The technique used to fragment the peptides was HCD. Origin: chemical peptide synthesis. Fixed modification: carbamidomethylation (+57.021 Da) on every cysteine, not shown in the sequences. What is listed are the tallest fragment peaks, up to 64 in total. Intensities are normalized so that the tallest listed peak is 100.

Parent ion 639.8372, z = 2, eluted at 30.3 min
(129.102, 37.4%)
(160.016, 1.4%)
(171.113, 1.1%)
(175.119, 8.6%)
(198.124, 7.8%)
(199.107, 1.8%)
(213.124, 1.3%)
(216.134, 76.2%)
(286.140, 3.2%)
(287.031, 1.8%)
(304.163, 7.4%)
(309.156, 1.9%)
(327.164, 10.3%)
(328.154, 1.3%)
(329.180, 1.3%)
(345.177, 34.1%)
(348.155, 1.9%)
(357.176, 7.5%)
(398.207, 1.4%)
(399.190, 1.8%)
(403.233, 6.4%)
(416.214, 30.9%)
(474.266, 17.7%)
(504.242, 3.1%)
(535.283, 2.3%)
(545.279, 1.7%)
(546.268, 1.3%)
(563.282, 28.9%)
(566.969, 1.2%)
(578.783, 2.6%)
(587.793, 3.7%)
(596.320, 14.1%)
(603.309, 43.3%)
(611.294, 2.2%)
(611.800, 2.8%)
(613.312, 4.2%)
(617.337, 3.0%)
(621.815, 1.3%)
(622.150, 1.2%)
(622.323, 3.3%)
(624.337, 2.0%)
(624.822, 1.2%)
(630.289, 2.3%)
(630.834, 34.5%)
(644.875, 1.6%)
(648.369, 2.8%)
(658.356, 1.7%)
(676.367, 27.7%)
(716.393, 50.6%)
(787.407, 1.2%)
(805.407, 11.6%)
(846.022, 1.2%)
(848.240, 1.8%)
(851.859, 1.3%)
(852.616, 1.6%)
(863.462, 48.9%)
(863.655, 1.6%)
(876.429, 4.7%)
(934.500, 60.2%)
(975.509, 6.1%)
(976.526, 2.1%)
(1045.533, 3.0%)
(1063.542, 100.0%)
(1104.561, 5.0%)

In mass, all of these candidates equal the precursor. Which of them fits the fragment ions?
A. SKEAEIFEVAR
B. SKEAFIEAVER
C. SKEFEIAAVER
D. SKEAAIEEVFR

Pick B, SKEAFIEAVER.

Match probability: 99%
Ion assignments: y9 at 1063.54, b2 at 216.13, y8 at 934.50, y6 at 716.39, y7 at 863.46, y5 at 603.31, precursor-H2O++ at 630.83, b3 at 345.18, b4 at 416.21, b5 at 563.28, b6 at 676.37, y4 at 474.27, y10++ at 596.32, b7 at 805.41, b3-H2O at 327.16, y1 at 175.12, b2-H2O at 198.12, y2 at 304.16, y3 at 403.23, b9 at 975.51, b10 at 1104.56, y9-H2O at 1045.53, a6 at 648.37, int. EAF at 348.16, b2-NH3 at 199.11, b4-NH3 at 399.19, b6-H2O at 658.36, b4-H2O at 398.21, int. KEA at 329.18, b3-NH3 at 328.15, int. AV at 171.11